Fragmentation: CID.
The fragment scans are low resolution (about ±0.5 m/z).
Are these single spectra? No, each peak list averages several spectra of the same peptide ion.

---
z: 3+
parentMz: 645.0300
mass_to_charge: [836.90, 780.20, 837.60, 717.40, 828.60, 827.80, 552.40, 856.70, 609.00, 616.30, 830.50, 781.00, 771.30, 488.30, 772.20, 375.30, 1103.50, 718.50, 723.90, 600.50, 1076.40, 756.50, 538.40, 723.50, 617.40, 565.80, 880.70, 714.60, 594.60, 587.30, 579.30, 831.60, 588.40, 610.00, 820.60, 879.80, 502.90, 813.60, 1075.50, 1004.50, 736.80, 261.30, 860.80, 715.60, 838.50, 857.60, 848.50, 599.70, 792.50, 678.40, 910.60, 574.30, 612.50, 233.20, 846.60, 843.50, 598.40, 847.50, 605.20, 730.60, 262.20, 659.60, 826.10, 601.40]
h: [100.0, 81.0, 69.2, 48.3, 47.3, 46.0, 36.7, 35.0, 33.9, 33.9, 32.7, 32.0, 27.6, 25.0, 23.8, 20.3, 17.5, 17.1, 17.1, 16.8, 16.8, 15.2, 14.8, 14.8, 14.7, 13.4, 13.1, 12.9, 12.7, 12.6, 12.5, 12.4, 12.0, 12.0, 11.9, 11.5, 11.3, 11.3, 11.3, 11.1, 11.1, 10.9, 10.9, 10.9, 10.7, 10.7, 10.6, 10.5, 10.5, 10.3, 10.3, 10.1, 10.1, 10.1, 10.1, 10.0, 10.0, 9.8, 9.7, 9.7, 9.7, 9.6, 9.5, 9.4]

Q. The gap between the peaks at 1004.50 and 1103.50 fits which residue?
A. Observed 99.00, residue mass 99.07, matched to valine (V).

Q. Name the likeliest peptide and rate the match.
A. LFLSGKDDQVLTQLISR (secure, 99%)

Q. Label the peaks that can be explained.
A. 375.30 = y3; 488.30 = y4; 616.30 = y5; 717.40 = y6; 830.50 = y7; 587.30 = y10++; 736.80 = y13++; 836.90 = y15++; 910.60 = y16++; 1004.50 = b9; 502.90 = b9++; 1103.50 = b10; 552.40 = b10++; 609.00 = b11++; 659.60 = b12++; 723.50 = b13++; 233.20 = a2; 780.20 = b14++ or y14++; 617.40 = y5 isotope; 718.50 = y6 isotope; 831.60 = y7 isotope

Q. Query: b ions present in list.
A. b9, b10, b11, b12 and b13.

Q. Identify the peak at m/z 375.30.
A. m/z 375.30: y3, the last 3 residues (ISR), charge 1+.

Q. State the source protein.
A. UvrABC system protein C (uvrC, P0A8G0), residues 197 to 213.

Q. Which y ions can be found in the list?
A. y3, y4, y5, y6, y7, y10, y13, y15 and y16.